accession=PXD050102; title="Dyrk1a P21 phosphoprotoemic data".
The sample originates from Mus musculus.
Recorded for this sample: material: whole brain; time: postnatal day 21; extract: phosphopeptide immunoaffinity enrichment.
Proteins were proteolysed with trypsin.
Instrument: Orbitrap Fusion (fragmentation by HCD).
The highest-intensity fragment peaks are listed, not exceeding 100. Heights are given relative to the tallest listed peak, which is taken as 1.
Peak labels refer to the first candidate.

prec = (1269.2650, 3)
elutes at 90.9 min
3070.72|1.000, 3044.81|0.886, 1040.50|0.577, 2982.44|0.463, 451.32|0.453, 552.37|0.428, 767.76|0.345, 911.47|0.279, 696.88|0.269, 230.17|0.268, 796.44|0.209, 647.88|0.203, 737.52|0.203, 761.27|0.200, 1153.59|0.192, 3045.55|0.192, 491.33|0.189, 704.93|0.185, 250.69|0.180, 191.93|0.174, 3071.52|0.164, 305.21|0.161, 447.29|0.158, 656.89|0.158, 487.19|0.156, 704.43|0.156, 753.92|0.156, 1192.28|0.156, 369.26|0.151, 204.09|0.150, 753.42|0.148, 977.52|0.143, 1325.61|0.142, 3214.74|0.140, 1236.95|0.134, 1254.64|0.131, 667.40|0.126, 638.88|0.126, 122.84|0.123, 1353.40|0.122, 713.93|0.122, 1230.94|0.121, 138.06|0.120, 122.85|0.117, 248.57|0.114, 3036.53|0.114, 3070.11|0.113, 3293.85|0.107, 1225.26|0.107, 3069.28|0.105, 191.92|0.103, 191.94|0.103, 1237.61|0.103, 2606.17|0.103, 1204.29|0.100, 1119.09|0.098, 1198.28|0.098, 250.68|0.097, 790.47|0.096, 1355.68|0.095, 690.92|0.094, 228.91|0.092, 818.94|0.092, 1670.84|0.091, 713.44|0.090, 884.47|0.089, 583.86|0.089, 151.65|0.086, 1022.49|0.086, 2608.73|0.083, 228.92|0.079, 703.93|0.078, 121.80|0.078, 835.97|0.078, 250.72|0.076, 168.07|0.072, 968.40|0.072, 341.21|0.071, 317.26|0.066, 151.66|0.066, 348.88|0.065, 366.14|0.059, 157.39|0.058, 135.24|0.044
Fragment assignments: 305.21 [tag ion] | 369.26 [b(1)++] | 447.29 [b(3)-H3PO4++] | 451.32 [y(1)] | 552.37 [y(2)] | 583.86 [b(6)-H3PO4++] | 647.88 [b(7)-H3PO4++] | 667.40 [y(3)] | 696.88 [b(7)++] | 704.43 [b(8)-H3PO4++] | 704.93 [b(8)-H3PO4++ 13C] | 737.52 [b(1)] | 753.42 [b(8)++] | 753.92 [b(8)++ 13C] | 796.44 [y(4)] | 818.94 [b(9)++] | 911.47 [y(5)] | 1022.49 [y(6)-H2O] | 1040.50 [y(6)] | 1153.59 [y(7)] | 1237.61 [y(8)-NH3] | 1254.64 [y(8)] | 1355.68 [y(9)] | 3069.28 [y(24)]
Rank 1: [TMTpro]-K[TMTpro]SS[Phospho]SSVQLMES[Phospho]SESTNTTIEDEDTK[TMTpro], probability 20% or [TMTpro]-K[TMTpro]SS[Phospho]SSVQLMESS[Phospho]ESTNTTIEDEDTK[TMTpro], probability 20% or [TMTpro]-K[TMTpro]SS[Phospho]SSVQLMESSES[Phospho]TNTTIEDEDTK[TMTpro], probability 15% or [TMTpro]-K[TMTpro]S[Phospho]SSSVQLMES[Phospho]SESTNTTIEDEDTK[TMTpro], probability 10% or something unlisted, probability 35%
The doubt is over which residue is modified.
Neutral mass: 3804.773 Da